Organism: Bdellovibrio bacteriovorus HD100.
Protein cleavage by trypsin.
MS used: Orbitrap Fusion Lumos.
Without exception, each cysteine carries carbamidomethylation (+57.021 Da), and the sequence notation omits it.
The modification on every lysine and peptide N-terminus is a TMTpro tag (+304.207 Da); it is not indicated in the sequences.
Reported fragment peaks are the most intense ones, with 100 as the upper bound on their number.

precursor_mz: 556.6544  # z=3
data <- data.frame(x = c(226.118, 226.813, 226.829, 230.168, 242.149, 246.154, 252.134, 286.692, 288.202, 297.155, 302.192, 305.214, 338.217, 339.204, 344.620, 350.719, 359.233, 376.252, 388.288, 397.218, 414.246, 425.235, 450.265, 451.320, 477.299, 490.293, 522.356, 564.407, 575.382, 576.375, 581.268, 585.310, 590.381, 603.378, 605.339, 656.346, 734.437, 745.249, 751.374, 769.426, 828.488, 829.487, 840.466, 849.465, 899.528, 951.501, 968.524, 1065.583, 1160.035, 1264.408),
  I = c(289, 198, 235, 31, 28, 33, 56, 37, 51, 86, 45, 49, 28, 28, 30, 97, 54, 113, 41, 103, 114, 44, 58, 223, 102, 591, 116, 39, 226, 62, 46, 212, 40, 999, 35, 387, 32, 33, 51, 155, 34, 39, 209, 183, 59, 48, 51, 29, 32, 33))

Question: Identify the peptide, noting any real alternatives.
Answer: {"ANLPQALAGNPAAR": "very high, 99%"}

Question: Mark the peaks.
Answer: 226.118 int(PQ); 242.149 int(LAG); 246.154 y2; 297.155 int(PQA); 305.214 intact tag; 339.204 int(LPQ); 376.252 b1; 397.218 y4-NH3; 414.246 y4; 490.293 b2; 575.382 a3; 585.310 y6; 603.378 b3; 656.346 y7; 769.426 y8; 828.488 b5; 840.466 y9; 899.528 b6; 951.501 y10-NH3; 968.524 y10; 1065.583 y11

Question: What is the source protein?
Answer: DUF333 domain-containing protein (Bd3473, Q6MHR7), residues 67 to 80.